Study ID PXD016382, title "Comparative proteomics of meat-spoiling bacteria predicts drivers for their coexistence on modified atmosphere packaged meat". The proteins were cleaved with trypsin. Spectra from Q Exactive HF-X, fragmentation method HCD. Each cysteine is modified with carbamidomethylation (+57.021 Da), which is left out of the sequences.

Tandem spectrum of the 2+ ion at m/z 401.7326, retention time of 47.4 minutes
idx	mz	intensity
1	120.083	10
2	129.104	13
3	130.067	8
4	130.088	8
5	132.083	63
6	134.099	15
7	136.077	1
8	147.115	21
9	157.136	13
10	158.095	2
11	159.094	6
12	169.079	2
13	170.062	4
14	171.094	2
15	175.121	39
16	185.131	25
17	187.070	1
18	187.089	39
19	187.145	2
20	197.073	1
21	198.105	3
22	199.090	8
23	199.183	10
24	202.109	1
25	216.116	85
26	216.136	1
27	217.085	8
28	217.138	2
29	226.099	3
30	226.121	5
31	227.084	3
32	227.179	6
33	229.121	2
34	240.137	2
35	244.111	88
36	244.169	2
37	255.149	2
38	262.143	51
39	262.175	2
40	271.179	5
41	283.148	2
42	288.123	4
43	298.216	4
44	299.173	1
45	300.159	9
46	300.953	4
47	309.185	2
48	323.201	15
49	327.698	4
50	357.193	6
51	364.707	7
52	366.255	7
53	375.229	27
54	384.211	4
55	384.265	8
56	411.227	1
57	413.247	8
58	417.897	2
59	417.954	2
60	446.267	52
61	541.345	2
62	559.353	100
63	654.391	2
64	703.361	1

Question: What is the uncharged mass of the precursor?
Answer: The m/z less the proton mass (1.00728), all multiplied by 2, is 801.451 Da.

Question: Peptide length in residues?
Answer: It contains 7 residues.

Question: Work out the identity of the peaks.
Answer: 147.115 (y1) | 262.143 (y2) | 375.229 (y3) | 446.267 (y4) | 559.353 (y5) | 244.111 (b2) | 357.193 (b3) | 129.104 (y1-H2O) | 130.088 (y1-NH3) | 541.345 (y5-H2O) | 364.707 (y6-NH3²⁺) | 226.099 (b2-H2O) | 216.116 (a2) | 157.136 (internal LA-CO) | 185.131 (internal LA) | 229.121 (internal LD) | 298.216 (internal LAL) | 300.159 (internal ALD) | 413.247 (internal LALD) | 159.094 (Imm-W)

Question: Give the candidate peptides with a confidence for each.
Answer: GWLALDK (98%)

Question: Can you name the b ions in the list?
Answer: b2 and b3.

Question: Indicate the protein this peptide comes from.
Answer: Protein DltD (dltD, A0AAW8RDK0, Carnobacterium divergens), residues 377 to 383.